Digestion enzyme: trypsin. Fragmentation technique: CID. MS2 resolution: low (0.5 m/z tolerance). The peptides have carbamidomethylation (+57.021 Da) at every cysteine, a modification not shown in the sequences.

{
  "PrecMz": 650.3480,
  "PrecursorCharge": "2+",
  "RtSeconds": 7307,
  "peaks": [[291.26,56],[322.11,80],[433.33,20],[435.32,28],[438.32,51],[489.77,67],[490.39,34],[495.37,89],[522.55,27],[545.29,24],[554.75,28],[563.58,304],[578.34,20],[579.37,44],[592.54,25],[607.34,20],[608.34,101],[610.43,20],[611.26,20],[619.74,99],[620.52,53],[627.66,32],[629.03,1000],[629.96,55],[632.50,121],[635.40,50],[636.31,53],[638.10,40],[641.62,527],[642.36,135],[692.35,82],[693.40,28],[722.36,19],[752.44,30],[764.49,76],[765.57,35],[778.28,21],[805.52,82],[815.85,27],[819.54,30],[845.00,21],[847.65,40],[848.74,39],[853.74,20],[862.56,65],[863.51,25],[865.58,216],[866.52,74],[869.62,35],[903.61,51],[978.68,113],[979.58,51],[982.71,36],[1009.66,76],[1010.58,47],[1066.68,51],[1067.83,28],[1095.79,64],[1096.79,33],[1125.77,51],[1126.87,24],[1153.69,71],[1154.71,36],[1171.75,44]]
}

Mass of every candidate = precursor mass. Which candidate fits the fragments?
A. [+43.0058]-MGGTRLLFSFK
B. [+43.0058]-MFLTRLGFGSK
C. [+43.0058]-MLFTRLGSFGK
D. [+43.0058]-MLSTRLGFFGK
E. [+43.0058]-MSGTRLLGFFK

The answer is B, [+43.0058]-MFLTRLGFGSK.

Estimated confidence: 0.90
Identified fragments: 291.26 y3, 322.11 b2, 435.32 b3, 438.32 y4, 495.37 y5, 563.58 y10^2+, 608.34 y6, 641.62 p-H2O^2+, 692.35 b5, 693.40 b5 M+1, 764.49 y7, 765.57 y7 M+1, 805.52 b6, 847.65 y8-H2O, 862.56 b7, 863.51 b7 M+1, 865.58 y8, 866.52 y8 M+1, 978.68 y9, 979.58 y9 M+1, 1009.66 b8, 1010.58 b8 M+1, 1066.68 b9, 1067.83 b9 M+1, 1125.77 y10, 1126.87 y10 M+1, 1153.69 b10, 1154.71 b10 M+1